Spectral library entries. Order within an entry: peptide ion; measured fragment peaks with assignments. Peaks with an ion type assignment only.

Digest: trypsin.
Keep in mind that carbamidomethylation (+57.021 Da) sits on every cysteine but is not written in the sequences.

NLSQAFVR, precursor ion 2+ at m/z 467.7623
120.083	33 immonium F
200.141	58 a2
211.109	29 b2-NH3
228.139	18 b2
421.250	23 y3
434.201	16 internal-SQAF
492.291	30 y4
603.329	22 y5-NH3
620.363	26 y5
689.356	12 y6-H2O
707.376	100 y6
743.361	7 b7-NH3
760.384	7 b7
Est. probability: 98%